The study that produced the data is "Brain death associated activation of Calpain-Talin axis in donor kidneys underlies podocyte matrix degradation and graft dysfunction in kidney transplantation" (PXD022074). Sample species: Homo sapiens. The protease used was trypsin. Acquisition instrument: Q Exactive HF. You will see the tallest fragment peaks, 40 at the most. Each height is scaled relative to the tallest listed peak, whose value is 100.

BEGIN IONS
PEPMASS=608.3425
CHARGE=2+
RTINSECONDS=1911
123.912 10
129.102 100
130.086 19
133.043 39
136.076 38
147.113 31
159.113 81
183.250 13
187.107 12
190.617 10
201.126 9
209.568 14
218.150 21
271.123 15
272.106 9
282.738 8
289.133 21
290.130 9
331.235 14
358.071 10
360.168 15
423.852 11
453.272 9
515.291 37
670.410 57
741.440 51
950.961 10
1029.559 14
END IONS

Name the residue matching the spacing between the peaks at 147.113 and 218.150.
A gap of 71.037 fits alanine (A), residue mass 71.037.

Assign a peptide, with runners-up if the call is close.
SVC[Carbamidomethyl]KAPELLAK
Confidence: confident, 99%

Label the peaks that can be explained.
129.10  y1-H2O
159.11  a2
670.41  y6
741.44  y7
133.04  immonium C(cam)
515.29  y9++
147.11  y1
289.13  int. C[Carbamidomethyl]K
218.15  y2
130.09  y1-NH3
360.17  int. C[Carbamidomethyl]KA
1029.56  y9
331.24  y3
187.11  b2
201.13  y2-NH3
453.27  int. PELL

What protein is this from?
Cullin-2 (CUL2, Q13617), residues 383 to 393.

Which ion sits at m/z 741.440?
The identity of the m/z 741.440 peak is y7: the last 7 residues (APELLAK), charge 1+.

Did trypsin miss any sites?
The sequence shows 1: after K4.